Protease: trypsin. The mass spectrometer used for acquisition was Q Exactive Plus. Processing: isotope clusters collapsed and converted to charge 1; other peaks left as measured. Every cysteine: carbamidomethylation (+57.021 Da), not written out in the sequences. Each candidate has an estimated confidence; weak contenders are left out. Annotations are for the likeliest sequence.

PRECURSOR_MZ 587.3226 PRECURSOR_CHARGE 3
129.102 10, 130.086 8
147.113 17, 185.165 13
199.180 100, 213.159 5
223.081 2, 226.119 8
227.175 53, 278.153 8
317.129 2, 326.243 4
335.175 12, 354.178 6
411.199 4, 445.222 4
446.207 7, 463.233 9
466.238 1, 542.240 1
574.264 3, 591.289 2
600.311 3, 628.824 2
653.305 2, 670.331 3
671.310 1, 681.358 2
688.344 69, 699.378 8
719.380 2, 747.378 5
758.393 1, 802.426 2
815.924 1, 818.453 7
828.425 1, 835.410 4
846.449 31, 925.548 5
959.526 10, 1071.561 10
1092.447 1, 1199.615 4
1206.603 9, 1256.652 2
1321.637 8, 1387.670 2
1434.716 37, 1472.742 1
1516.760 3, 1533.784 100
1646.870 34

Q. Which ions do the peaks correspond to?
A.
147.113  y1
278.153  y2
335.175  y3
463.233  y4
591.289  y5
688.344  y6
835.410  y7
1206.603  y10
1321.637  y11
1434.716  y12
1533.784  y13
1646.870  y14
227.175  b2
326.243  b3
925.548  b8
129.102  y1-H2O
130.086  y1-NH3
445.222  y4-H2O
446.207  y4-NH3
574.264  y5-NH3
1516.760  y13-NH3
758.393  y13-H2O 2+
199.180  a2
185.165  internal-LV-CO
213.159  internal-LV
226.119  internal-PQ
317.129  internal-QGM
354.178  internal-PQQ
411.199  internal-PQQG
542.240  internal-PQQGM

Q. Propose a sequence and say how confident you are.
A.
1) ILVIDRNTFPQQGMK [confident, 99%]

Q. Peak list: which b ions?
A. b2, b3 and b8.

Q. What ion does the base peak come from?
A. That peak, m/z 1533.784, is y13: the last 13 residues (VIDRNTFPQQGMK), charge 1+.

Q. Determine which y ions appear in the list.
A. y1, y2, y3, y4, y5, y6, y7, y10, y11, y12, y13 and y14.